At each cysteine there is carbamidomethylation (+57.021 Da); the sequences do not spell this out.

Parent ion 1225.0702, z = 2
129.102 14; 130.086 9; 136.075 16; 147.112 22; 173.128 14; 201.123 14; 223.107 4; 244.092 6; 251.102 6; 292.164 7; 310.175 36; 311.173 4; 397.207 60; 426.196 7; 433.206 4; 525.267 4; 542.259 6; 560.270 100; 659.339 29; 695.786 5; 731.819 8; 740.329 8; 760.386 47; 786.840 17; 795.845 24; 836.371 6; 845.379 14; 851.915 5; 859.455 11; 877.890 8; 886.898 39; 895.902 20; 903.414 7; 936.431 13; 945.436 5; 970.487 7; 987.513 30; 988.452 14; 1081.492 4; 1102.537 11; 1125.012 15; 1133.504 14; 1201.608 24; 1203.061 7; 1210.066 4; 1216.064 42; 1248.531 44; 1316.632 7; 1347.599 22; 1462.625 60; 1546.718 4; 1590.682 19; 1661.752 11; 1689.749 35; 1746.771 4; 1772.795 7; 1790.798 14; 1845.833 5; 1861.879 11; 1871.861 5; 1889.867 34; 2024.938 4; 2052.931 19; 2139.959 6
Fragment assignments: 129.102 = y1-H2O, 130.086 = y1-NH3, 136.075 = imm Y, 147.112 = y1, 173.128 = a2, 201.123 = b2, 223.107 = internal-YS-CO, 244.092 = internal-DQ, 251.102 = internal-YS, 292.164 = y2-H2O, 310.175 = y2, 397.207 = y3, 542.259 = y4-H2O, 560.270 = y4, 659.339 = y5, 731.819 = b14^2, 760.386 = y6, 786.840 = b15-H2O^2, 795.845 = b15^2, 836.371 = b16-H2O^2, 845.379 = b16^2, 851.915 = y14^2, 859.455 = y7, 886.898 = b17-H2O^2, 895.902 = b17^2, 903.414 = b9, 936.431 = b18-H2O^2, 945.436 = b18^2, 970.487 = y8-NH3, 987.513 = y8, 1081.492 = y19^2, 1102.537 = y9, 1125.012 = y20^2, 1133.504 = b11, 1201.608 = y10, 1216.064 = parent-H2O^2, 1248.531 = b12, 1316.632 = y11, 1347.599 = b13, 1462.625 = b14, 1546.718 = y13, 1590.682 = b15, 1661.752 = a16, 1689.749 = b16, 1772.795 = b17-H2O, 1790.798 = b17, 1861.879 = a18, 1871.861 = b18-H2O, 1889.867 = b18, 2024.938 = a19, 2052.931 = b19, 2139.959 = b20
Peptide: SISGESGERTEDVDQVTVYSYK
Reliability: secure
Alternative assignments: n/a
Modifications: none | Calculated mass: 2448.1292 Da | Precursor mass error: -1.4 ppm | Share of listed intensity explained: 93% | Cleavages seen: 15 of 21 | Neutral mass: 2448.126 Da

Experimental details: Proteins were proteolysed with trypsin. Instrument used: Q Exactive HF-X.